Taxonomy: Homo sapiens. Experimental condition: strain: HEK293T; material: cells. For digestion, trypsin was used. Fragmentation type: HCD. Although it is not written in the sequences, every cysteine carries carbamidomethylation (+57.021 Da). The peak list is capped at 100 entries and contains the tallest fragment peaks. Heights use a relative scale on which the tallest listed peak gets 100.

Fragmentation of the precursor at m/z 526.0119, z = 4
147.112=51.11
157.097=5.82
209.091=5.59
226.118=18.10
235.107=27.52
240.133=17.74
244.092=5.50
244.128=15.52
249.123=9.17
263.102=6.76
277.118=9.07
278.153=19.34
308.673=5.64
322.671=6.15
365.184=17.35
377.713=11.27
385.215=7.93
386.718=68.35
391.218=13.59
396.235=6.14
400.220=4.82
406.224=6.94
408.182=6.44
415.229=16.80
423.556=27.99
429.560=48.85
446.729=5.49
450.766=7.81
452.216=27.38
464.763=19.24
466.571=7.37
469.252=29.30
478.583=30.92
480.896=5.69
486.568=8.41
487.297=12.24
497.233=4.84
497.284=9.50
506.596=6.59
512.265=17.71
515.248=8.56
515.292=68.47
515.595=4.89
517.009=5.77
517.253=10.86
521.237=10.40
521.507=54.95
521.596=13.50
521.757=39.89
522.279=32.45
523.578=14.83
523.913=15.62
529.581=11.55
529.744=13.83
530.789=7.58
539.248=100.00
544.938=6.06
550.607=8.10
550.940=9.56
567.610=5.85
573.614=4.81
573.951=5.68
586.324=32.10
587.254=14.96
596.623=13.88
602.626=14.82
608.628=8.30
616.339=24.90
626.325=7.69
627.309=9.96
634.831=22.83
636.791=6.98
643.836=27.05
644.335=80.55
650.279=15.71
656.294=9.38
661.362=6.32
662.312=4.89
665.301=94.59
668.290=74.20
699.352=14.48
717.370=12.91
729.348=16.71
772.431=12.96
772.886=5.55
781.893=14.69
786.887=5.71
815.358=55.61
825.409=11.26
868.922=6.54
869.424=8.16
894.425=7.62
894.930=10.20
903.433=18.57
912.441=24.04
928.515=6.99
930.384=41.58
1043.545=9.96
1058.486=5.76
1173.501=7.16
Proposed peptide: RKTEEKGVDKDFESSSMK, probability 99%
Mods: none
Elemental formula: C87H145N25O33S
Monoisotopic mass: 2100.0157 Da
Precursor mass error: +1.3 ppm
Explained intensity: 81%
Protein match: E3 ubiquitin-protein ligase RBBP6 (RBBP6, Q7Z6E9)
Species: Homo sapiens
Peak annotations:
| m/z | ion |
|---|---|
| 147.112 | y1 |
| 157.097 | internal-GV |
| 235.107 | internal-DF-CO |
| 244.128 | internal-DK |
| 249.123 | internal-FE-CO |
| 263.102 | internal-DF |
| 277.118 | internal-FE |
| 278.153 | y2 |
| 322.671 | b5++ |
| 365.184 | y3 |
| 377.713 | b6-H2O++ |
| 386.718 | b6++ |
| 391.218 | b10+++ |
| 400.220 | internal-KGVD |
| 406.224 | b7-H2O++ |
| 408.182 | y7++ |
| 415.229 | b7++ |
| 429.560 | b11+++ |
| 452.216 | y4 |
| 464.763 | b8++ |
| 478.583 | b12+++ |
| 486.568 | y13+++ |
| 487.297 | a4 |
| 497.284 | b4-H2O |
| 515.292 | b4 |
| 521.237 | y5-H2O |
| 521.507 | p-H2O++++ |
| 521.596 | b13+++ |
| 521.757 | p-NH3++++ |
| 522.279 | b9++ |
| 529.581 | y14+++ |
| 529.744 | y9++ |
| 539.248 | y5 |
| 550.607 | b14+++ |
| 550.940 | b14+++ isotope |
| 586.324 | b10++ |
| 587.254 | y10++ |
| 608.628 | b16+++ |
| 616.339 | a5 |
| 626.325 | b5-H2O |
| 627.309 | b5-NH3 |
| 634.831 | b11-H2O++ |
| 636.791 | y11++ |
| 643.836 | b11++ |
| 644.335 | b5 |
| 650.279 | y6-H2O |
| 656.294 | y12-H2O++ |
| 665.301 | y12++ |
| 668.290 | y6 |
| 717.370 | b12++ |
| 729.348 | y13++ |
| 772.431 | b6 |
| 772.886 | b13-H2O++ |
| 781.893 | b13++ |
| 815.358 | y7 |
| 825.409 | b14++ |
| 868.922 | b15++ |
| 869.424 | b15++ isotope |
| 903.433 | b16-H2O++ |
| 912.441 | b16++ |
| 928.515 | b8 |
| 930.384 | y8 |
| 1043.545 | b9 |
| 1058.486 | y9 |
| 1173.501 | y10 |